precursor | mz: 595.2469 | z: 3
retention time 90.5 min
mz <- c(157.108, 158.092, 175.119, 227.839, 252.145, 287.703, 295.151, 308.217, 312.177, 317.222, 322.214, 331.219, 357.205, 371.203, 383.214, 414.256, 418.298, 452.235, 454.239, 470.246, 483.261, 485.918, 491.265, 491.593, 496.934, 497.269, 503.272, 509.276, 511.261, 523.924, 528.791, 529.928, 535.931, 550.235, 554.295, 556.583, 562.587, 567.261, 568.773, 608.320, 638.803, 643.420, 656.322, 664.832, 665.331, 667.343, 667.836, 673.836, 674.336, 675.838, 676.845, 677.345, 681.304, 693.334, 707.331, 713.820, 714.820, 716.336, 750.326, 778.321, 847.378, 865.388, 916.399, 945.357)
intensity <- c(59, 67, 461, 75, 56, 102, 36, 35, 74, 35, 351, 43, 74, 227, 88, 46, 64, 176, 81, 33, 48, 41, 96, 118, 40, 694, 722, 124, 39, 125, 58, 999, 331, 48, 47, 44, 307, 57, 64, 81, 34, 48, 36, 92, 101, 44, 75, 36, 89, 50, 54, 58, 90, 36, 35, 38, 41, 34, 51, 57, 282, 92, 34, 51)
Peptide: (+304.21)-LRS(+79.97)PS(+79.97)NDS(+79.97)AHR - confident
Formula: C57[13C]7H110N21[15N]2O30P3
Intensity explained: 31%
From protein: Zinc finger CCCH domain-containing protein 13 (ZC3H13, Q5T200)
Position in protein: 1206-1216
Taxon: Homo sapiens
Peak identities:
175.119,y1
312.177,y2
383.214,y3
418.298,b1
287.703,b2++
371.203,b3++
157.108,y1-H2O
158.092,y1-NH3
295.151,y2-NH3
452.235,y4-H3PO4
567.261,y5-H3PO4
681.304,y6-H3PO4
945.357,y8-H3PO4
643.420,b3-H3PO4
322.214,b3-H3PO4++
454.239,b5-H3PO4++
511.261,b6-H3PO4++
568.773,b7-H3PO4++
562.587,parent-H3PO4+++

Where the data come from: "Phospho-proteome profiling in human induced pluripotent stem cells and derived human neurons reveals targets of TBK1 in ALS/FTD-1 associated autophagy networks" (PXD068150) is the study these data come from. Derived from Homo sapiens. Sample conditions: method: TMTpro 18-plex, Orbitrap HCD MS2. Protein cleavage by trypsin. Fragmentation by HCD.